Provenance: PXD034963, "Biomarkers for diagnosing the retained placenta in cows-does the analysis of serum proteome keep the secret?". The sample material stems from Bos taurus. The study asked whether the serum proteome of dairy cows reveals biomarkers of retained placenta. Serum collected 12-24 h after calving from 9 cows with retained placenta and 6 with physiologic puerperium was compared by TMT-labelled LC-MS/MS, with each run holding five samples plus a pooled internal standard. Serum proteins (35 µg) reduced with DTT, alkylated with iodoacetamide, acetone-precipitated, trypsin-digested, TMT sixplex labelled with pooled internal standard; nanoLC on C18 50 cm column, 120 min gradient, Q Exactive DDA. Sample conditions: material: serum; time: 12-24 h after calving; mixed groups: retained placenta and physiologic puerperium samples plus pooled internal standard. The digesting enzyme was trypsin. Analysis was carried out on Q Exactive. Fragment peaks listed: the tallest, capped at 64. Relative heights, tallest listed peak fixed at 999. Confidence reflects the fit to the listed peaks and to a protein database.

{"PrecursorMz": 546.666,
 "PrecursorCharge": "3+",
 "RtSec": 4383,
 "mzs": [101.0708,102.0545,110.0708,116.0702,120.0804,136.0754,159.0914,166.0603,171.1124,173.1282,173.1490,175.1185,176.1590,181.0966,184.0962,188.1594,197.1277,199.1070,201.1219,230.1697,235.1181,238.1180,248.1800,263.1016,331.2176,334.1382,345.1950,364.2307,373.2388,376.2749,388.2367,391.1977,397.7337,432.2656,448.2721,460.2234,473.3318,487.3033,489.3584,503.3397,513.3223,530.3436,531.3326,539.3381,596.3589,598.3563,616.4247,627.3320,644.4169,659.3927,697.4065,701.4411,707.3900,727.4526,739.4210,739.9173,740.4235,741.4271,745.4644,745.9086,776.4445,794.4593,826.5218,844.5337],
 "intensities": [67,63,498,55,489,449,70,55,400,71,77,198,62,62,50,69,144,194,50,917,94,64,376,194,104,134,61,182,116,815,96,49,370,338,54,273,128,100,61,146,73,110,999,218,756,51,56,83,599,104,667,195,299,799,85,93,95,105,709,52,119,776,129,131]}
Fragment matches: 376.2749 y1 +K(tmt), 539.3381 y2 +Y, 596.3589 y3 +G, 697.4065 y4 +T, 794.4593 y5 +P, 397.7337 y5²⁺, 331.2176 b1 +(tmt)-T, 432.2656 b2 +T, 531.3326 b3 +V, 644.4169 b4 +I, 745.4644 b5 +T, 844.5337 b6 +V, 776.4445 y5-H2O, 513.3223 b3-H2O, 727.4526 b5-H2O, 826.5218 b6-H2O, 503.3397 a3, 616.4247 a4, 171.1124 int. PT-CO, 173.1282 int. TV-CO, 181.0966 int. PT-H2O, 197.1277 int. VP, 199.1070 int. PT, 201.1219 int. TV, 136.0754 imm. Y, 230.1697 intact tag
Likeliest peptide: (tmt)-TTVITVPTGYK(tmt)
Posterior probability: 0.99
Theoretical neutral mass: 1636.9806 Da
Cleavages seen: 10 of 10
Source protein: Complement C1r subcomponent (C1R, A0A3Q1MGP1)
Taxon: Bos taurus
Precursor neutral mass: 1636.976 Da